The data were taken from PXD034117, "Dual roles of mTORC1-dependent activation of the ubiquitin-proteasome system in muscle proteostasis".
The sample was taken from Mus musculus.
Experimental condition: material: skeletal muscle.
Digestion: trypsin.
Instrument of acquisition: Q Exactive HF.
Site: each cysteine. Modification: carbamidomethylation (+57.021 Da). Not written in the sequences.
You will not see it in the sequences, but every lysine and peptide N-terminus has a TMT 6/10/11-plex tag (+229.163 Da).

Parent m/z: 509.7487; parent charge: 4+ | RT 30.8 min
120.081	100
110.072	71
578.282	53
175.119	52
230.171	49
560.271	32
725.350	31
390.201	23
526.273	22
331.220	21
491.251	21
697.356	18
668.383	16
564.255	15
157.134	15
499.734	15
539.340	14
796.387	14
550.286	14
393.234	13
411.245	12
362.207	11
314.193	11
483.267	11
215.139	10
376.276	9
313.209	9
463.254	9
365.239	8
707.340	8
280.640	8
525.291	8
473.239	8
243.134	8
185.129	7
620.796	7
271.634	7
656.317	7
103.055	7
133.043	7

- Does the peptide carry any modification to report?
  No, nothing to report.

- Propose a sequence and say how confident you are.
  CTSFALESCAHPDRR
Posterior probability: 0.99
Not ruled out: n/a

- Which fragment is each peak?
  y(1) +R (175.119), y(2) +R (331.220), y(8)^2+ (499.734), y(9)^2+ +E (564.255), y(10)^2+ +L (620.796), y(11)^2+ +A (656.317), b(1) +C (390.201), b(2) +T (491.251), b(3) +S (578.282), b(4) +F (725.350), b(5) +A (796.387), y(2)-H2O (313.209), y(2)-NH3 (314.193), y(4)-H2O (525.291), y(4)-NH3 (526.273), b(2)-H2O (473.239), b(3)-H2O (560.271), b(4)-H2O (707.340), a(1) (362.207), a(2) (463.254), a(3) (550.286), a(4) (697.356), AL-CO internal (157.134), AL internal (185.129), LE-CO internal (215.139), LE internal (243.134), H immonium (110.072), F immonium (120.081), C(cam) immonium (133.043), whole tag (230.171)